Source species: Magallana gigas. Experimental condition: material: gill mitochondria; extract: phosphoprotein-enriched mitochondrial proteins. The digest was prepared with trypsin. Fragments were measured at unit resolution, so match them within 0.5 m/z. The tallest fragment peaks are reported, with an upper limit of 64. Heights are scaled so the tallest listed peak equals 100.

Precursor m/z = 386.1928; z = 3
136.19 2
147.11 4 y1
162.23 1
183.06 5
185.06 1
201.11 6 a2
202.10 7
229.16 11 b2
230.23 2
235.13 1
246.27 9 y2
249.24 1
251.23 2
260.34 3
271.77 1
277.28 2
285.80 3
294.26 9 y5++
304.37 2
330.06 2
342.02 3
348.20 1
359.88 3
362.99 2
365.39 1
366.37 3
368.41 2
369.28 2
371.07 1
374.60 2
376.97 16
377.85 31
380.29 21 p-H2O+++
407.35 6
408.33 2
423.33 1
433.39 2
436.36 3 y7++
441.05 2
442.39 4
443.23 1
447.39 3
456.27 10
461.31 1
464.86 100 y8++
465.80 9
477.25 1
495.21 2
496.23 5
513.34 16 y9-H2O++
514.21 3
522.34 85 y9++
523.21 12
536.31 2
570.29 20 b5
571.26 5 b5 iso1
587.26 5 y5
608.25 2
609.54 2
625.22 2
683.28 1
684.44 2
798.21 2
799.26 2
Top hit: LDGFHPDEVK
Probability correct: 0.99
Other possibilities: none
Mods: none; Calculated monoisotopic mass: 1155.5560 Da; Mass error: +0.5 ppm; Bond coverage: 6 of 9; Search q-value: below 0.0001; Neutral mass: 1155.557 Da; Order not shown by the fragments: F4-H5, P6-E8